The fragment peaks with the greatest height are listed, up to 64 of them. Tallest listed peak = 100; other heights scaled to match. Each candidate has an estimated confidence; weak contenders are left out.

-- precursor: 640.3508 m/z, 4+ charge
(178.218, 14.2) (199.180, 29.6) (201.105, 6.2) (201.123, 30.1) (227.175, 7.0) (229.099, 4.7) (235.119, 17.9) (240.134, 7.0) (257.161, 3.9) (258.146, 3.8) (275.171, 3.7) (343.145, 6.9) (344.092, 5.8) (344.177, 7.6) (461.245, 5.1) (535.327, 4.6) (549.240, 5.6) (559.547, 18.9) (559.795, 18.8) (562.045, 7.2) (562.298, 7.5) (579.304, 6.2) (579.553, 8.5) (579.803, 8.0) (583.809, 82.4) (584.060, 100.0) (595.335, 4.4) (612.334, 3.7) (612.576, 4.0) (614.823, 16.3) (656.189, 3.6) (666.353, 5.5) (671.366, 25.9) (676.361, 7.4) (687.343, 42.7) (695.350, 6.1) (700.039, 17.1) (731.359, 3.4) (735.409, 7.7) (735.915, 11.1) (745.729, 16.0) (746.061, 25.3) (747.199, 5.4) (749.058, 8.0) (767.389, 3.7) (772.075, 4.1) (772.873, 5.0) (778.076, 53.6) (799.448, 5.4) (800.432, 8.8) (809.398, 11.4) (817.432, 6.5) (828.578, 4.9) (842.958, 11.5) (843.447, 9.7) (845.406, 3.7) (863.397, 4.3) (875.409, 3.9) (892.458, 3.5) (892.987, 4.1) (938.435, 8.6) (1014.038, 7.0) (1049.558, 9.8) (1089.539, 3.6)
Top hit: LLPHANEVSQKIGENVRELQQR, 0.90
Modified residues: none
Calculated monoisotopic mass: 2557.3725 Da
Precursor error: +0.6 ppm
Matched intensity: 60%
Cleavages seen: 10 of 21
Residues the ladder does not order: N6-E7, G13-R22
Marked peaks: a2 199.180, b2 227.175, int(PHANE) 549.240, y19++++ 559.547, y19++++ 13C 559.795, y20++++ 583.809, y20++++ 13C 584.060, y15+++ 595.335, y10++ 614.823, y11++ 671.366, y17+++ 676.361, y18+++ 700.039, y12++ 735.409, y12++ 13C 735.915, y19+++ 745.729, y19+++ 13C 746.061, y20+++ 778.076, y13++ 799.448, y14++ 842.958, y17++ 1014.038, y18++ 1049.558

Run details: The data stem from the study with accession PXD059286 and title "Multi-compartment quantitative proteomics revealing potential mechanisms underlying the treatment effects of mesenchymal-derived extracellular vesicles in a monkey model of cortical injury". Sample: Macaca mulatta. Cleaved with trypsin. MS/MS on Orbitrap Fusion Lumos, fragmentation by HCD.